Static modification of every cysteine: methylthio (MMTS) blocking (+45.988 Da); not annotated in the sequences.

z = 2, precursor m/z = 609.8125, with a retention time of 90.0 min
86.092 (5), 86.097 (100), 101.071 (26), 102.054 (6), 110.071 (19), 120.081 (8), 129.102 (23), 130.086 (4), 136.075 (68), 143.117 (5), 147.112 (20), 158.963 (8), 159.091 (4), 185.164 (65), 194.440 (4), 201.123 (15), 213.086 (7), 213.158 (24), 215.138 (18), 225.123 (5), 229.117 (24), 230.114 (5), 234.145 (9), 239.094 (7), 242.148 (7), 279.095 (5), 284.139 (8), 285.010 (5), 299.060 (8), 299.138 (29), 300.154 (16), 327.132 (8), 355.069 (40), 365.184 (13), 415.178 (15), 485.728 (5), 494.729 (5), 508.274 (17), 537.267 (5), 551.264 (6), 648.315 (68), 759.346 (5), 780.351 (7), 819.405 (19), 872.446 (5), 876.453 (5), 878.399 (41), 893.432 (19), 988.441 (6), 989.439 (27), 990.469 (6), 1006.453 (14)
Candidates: {"VLQTEPWMSK": "99%"}
Mods: none | Formula: C55H87N13O16S | Theoretical neutral mass: 1217.6114 Da | Error: -0.8 ppm | Explained intensity: 56% | Bond coverage: 7 of 9 | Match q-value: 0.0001 | Source protein: Biotin--protein ligase (BPL1, P48445) | Protein positions: 40-49 | Observed mass: 1217.610 Da | Stretches of unproven order: V1-L2, T4-E5
Labelled peaks:
y(1)	147.112
y(2)	234.145
y(3)	365.184
y(4)	551.264
y(5)	648.315
y(7)	878.399
y(8)	1006.453
b(2)	213.158
y(1)-H2O	129.102
y(1)-NH3	130.086
y(6)-H2O	759.346
y(8)-H2O	988.441
y(8)-NH3	989.439
y(8)-H2O²⁺	494.729
a(2)	185.164
internal-QT	230.114
internal-LQ	242.148
internal-PW	284.139
internal-PWM	415.178
immonium L/I	86.097
immonium Q	101.071
immonium E	102.054
immonium W	159.091

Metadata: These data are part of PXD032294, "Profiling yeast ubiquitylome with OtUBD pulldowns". The analysed material came from Saccharomyces cerevisiae. Experimental condition: material: whole cell lysate, affinity pulldown eluate; medium: YPD; time: mid-exponential phase. Proteolysis: trypsin. What were the spectra measured on? Q Exactive.